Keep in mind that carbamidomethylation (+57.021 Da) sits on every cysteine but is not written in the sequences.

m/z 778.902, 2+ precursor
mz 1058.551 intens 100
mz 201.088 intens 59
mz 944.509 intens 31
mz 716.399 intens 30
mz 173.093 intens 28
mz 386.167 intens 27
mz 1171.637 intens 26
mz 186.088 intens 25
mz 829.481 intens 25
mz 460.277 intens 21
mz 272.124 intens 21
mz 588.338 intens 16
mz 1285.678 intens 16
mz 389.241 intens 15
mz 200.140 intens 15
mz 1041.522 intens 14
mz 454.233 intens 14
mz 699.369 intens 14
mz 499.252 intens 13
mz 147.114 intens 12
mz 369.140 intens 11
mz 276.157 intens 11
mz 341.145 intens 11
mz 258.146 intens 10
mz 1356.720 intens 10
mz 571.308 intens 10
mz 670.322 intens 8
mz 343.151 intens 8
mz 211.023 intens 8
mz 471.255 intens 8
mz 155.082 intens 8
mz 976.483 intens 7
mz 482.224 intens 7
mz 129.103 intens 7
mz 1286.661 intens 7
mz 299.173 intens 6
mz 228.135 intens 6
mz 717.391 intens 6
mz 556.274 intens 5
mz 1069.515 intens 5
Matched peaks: [(147.114, "y1 +K"), (276.157, "y2 +E"), (389.241, "y3 +L"), (460.277, "y4 +A"), (588.338, "y5 +Q"), (716.399, "y6 +Q"), (829.481, "y7 +I"), (944.509, "y8 +D"), (1058.551, "y9 +N"), (1171.637, "y10 +I"), (1285.678, "y11 +N"), (1356.720, "y12 +A"), (201.088, "b2 +AE"), (272.124, "b3 +A"), (386.167, "b4 +N"), (499.252, "b5 +I"), (129.103, "y1-H2O"), (258.146, "y2-H2O"), (571.308, "y5-NH3"), (699.369, "y6-NH3"), (1041.522, "y9-NH3"), (369.140, "b4-NH3"), (482.224, "b5-NH3"), (173.093, "a2"), (471.255, "a5"), (186.088, "AN internal"), (200.140, "NI-CO internal"), (228.135, "NI internal"), (299.173, "ANI internal")]
Leading candidate: AEANINDIQQALEK
Confidence: 99%
Other candidates: none
Modifications: none
Molecular formula: C65H109N19O25
Theoretical neutral mass: 1555.7842 Da
Intensity explained: 87%
Bond coverage: 12 of 13
From protein: DUF883 domain-containing protein (BruAb1_1188, Q57CV8)
Location: 2-15
Observed mass: 1555.789 Da

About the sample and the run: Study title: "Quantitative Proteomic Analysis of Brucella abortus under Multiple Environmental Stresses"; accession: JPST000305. Sampled organism(s): Brucella abortus. The sample: strain: 104-M; material: cells. The protease here was trypsin. Analysis was carried out on Q Exactive.